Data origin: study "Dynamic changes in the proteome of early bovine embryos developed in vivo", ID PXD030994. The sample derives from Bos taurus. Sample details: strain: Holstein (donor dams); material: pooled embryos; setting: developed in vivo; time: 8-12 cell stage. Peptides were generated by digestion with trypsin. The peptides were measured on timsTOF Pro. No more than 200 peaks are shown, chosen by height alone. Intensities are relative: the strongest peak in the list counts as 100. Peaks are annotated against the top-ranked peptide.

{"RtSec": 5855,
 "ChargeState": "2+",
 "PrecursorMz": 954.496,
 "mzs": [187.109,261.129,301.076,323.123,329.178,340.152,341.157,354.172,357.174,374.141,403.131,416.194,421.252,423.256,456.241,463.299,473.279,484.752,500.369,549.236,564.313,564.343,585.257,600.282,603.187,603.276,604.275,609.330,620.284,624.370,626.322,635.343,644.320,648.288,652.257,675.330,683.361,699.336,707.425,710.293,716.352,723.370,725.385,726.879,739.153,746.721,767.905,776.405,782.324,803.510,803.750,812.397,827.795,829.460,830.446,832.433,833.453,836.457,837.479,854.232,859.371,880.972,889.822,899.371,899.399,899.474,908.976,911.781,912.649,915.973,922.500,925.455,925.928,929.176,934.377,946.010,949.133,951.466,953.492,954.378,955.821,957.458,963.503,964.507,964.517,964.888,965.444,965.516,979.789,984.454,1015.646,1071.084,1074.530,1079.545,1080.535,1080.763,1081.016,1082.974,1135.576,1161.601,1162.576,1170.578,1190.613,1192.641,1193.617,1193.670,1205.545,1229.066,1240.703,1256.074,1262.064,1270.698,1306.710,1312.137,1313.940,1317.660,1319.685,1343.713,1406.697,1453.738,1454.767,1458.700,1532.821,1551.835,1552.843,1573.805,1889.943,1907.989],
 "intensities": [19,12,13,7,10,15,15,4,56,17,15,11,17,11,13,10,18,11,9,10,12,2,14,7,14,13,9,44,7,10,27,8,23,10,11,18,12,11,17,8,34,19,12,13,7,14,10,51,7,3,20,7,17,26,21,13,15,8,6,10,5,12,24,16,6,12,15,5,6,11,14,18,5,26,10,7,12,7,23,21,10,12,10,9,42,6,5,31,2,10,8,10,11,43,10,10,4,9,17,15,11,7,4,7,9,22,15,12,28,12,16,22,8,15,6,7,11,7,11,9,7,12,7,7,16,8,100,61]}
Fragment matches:
421.252: y3
609.330: y5
723.370: y6
836.457: y7
964.517: y8
1079.545: y9
726.879: y12²⁺
776.405: y13²⁺
357.174: b3
456.241: b4
603.276: b5
716.352: b6
767.905: y13-NH3²⁺
340.152: b3-NH3
585.257: b5-H2O
699.336: b6-NH3
329.178: a3
604.275: b5 isotope
965.516: y8 isotope
Interpretation: DQLVM[Oxidation]LLDQINSTFVR [near certain]
PTMs: oxidation on M5 | Monoisotopic mass: 1906.9822 Da | Intensity explained: 24% | Backbone bonds with an ion: 10 of 15 | From protein: Ubiquitin protein ligase E3 component n-recognin 4 (UBR4, A0AAA9TU63) | Protein positions: 4657-4672